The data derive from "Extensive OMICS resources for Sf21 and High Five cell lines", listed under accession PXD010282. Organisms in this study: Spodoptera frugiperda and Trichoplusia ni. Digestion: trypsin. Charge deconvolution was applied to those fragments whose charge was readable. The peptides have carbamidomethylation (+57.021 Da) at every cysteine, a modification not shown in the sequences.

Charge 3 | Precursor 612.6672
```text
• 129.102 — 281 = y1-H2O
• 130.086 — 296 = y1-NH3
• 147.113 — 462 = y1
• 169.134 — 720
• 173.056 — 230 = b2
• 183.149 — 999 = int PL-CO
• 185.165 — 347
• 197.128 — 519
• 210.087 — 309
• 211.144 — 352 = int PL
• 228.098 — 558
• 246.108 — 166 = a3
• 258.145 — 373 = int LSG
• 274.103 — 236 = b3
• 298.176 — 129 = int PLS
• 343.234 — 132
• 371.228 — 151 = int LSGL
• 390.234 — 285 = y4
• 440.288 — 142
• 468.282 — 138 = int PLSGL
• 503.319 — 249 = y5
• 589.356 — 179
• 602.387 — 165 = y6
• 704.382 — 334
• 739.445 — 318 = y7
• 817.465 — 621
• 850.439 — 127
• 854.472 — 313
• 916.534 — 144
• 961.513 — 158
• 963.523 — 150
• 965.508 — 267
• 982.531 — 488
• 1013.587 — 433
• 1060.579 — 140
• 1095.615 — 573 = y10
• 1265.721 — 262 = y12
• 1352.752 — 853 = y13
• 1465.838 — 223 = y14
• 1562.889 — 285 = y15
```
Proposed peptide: DGTPLSGLIQDHVISGVK
P(correct): 99%
Modifications: none; Elemental formula: C80H134N22O27; Monoisotopic mass: 1834.9789 Da; Precursor mass error: +0.5 ppm; Cleavages seen: 11 of 17; Observed mass: 1834.980 Da